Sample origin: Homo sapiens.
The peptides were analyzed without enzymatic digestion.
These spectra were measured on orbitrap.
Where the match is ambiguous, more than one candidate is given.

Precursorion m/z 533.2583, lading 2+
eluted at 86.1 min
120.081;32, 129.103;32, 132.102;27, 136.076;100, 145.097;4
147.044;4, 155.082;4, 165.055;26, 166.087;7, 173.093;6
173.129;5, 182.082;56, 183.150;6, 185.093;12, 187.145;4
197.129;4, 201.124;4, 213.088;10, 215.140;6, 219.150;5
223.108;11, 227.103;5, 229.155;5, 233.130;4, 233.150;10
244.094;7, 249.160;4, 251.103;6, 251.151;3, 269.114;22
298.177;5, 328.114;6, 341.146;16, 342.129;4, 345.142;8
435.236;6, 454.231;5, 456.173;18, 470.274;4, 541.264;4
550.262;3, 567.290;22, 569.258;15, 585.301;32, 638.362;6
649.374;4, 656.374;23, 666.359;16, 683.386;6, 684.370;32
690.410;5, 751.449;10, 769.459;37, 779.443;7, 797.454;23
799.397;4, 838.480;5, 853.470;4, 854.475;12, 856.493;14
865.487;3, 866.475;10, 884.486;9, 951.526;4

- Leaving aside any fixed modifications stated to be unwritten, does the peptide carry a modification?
  None to report.

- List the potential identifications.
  {"DPDQLYTTL": "99%"}

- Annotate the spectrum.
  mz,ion
132.102,y1
136.076,Y immonium
185.093,a2
213.088,b2
215.140,y2-H2O
233.150,y2
328.114,b3
341.146,PDQ internal
454.231,PDQL internal
456.173,b4
541.264,a5
569.258,b5

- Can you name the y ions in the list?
  y1 and y2.

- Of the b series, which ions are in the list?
  b2, b3, b4 and b5.

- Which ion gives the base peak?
  The peak at m/z 136.076 comes from Y immonium, that is, the immonium ion of tyrosine.

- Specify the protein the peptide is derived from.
  Histone acetyltransferase KAT2A (KAT2A, Q92830), residues 729 to 737.